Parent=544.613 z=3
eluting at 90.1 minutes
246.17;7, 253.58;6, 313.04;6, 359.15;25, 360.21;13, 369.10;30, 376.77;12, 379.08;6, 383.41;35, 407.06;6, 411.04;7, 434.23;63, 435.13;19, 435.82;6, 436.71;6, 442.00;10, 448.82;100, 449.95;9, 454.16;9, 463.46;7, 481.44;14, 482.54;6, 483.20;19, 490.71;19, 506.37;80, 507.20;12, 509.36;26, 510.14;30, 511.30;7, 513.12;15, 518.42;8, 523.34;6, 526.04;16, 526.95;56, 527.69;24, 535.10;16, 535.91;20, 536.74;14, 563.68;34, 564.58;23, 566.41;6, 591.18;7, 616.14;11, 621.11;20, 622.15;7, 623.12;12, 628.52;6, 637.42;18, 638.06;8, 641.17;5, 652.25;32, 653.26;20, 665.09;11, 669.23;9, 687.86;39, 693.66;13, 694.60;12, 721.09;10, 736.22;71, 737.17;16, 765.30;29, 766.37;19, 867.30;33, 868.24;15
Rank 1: (cam)-YKGFVLMDDFLAR
ID confidence: tentative
Observed mass: 1630.817 Da
Fragment matches: y2 at 246.17, y4 2+ at 253.58, y3 at 359.15, y6 2+ at 369.10, b6 2+ at 383.41, y7 2+ at 434.23, b7 2+ at 448.82, y8 2+ at 490.71, b8 2+ or y4 at 506.37, b9 2+ at 563.68, y5 at 621.11, y5 iso1 at 622.15, b10 2+ at 637.42, b5 at 652.25, b11 2+ at 693.66, y6 at 736.22, y6 iso1 at 737.17, b6 at 765.30, y7 at 867.30, y7 iso1 at 868.24

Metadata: The sample is from Pieris rapae rapae. Sample conditions: health: wild-caught adult male. The peptides come from proteins digested with trypsin. Fragmentation was carried out by CID, with Orbitrap Fusion Lumos as the instrument. MS2 resolution: low (0.5 m/z tolerance).